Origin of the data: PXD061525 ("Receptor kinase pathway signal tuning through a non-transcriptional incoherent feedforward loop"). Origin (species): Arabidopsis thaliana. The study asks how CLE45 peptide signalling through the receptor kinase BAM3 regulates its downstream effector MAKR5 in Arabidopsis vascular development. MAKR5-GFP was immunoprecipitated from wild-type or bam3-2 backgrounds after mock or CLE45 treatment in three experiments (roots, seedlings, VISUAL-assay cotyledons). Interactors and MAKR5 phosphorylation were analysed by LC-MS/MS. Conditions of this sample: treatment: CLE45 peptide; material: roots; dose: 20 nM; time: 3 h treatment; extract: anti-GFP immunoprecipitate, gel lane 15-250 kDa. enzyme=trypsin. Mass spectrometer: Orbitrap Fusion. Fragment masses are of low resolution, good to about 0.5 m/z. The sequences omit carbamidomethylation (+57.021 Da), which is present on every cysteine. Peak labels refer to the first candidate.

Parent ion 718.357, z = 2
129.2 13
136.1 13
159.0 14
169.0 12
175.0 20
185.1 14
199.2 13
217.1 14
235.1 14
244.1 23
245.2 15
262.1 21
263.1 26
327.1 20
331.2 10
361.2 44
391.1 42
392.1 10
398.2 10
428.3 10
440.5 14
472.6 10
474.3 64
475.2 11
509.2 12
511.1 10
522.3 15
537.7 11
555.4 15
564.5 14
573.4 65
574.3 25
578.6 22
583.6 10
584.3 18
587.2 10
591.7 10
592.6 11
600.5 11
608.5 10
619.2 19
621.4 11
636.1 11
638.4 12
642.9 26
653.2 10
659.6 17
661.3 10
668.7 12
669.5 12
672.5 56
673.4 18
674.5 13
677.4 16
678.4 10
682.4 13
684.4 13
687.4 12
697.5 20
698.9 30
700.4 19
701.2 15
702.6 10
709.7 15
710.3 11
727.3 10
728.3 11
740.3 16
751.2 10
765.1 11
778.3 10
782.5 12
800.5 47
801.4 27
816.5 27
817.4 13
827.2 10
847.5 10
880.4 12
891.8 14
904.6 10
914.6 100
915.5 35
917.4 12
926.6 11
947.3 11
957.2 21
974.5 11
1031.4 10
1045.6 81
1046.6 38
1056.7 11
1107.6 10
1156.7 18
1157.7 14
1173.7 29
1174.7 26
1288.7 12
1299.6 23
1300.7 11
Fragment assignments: 262.1 -> y2 +SR, 361.2 -> y3 +V, 474.3 -> y4 +I, 573.4 -> y5 +V, 672.5 -> y6 +V, 800.5 -> y7 +Q, 914.6 -> y8 +N, 1045.6 -> y9 +M, 1173.7 -> y10 +Q, 1288.7 -> y11 +D, 263.1 -> b2 +M[Oxidation]D, 391.1 -> b3 +Q, 522.3 -> b4 +M, 244.1 -> y2-H2O, 555.4 -> y5-H2O, 782.5 -> y7-H2O, 619.2 -> b5-NH3, 235.1 -> a2, 1156.7 -> y10-NH3 or b10-H2O, 392.1 -> b3 M+1, 475.2 -> y4 M+1, 574.3 -> y5 M+1, 673.4 -> y6 M+1, 801.4 -> y7 M+1, 915.5 -> y8 M+1, 1046.6 -> y9 M+1, 1174.7 -> y10 M+1
Possible identities:
1. M[Oxidation]DQMNQVVIVSR, 0.99
Molecular formula: C58H102N18O20S2 | Matched intensity: 48% | Bond coverage: 10 of 11 | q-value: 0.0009 | Order taken from the database: S11-R12